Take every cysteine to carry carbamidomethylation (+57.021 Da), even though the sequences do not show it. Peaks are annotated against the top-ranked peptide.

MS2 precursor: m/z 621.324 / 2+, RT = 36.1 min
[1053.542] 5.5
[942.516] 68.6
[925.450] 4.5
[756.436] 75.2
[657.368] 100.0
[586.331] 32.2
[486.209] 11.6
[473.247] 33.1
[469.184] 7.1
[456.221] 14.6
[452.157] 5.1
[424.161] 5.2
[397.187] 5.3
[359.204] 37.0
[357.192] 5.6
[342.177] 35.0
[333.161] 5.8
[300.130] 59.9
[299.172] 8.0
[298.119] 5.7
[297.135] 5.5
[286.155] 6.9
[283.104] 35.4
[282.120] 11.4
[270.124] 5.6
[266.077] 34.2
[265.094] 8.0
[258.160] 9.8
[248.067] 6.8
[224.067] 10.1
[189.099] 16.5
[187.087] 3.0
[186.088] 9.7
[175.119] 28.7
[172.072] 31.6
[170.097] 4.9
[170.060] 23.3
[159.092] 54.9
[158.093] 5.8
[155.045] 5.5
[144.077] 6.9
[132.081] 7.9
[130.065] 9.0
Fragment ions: 175.119 -> y1 +R | 359.204 -> y3 +PS | 473.247 -> y4 +N | 586.331 -> y5 +L | 657.368 -> y6 +A | 756.436 -> y7 +V | 942.516 -> y8 +W | 172.072 -> b2 +NG | 300.130 -> b3 +Q | 486.209 -> b4 +W | 158.093 -> y1-17 | 342.177 -> y3-17 | 456.221 -> y4-17 | 1053.542 -> y9-17 | 155.045 -> b2-17 | 282.120 -> b3-18 | 283.104 -> b3-17 | 469.184 -> b4-17 | 144.077 -> a2 | 186.088 -> int(GQ) | 258.160 -> int(WV-28) | 286.155 -> int(WV) | 299.172 -> int(ALN) | 357.192 -> int(WVA) | 159.092 -> imm(W)
ID: NGQWVALNPSR
How sure: 99%
Modified residues: none | Cleavages seen: 8 of 10 | Protein match: Complement factor H (CFH, F7E3H8) | Protein's organism: Equus caballus | Order not fixed by the main ion series: N1-G2, P9-S10

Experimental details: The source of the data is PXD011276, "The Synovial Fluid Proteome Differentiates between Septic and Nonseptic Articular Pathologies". Organism: Equus caballus. Sample conditions: material: synovial fluid; health: osteoarthritis; extract: ProteoMiner low-abundance protein enrichment, on-bead tryptic digest. Enzyme: trypsin. Data acquired on Q Exactive.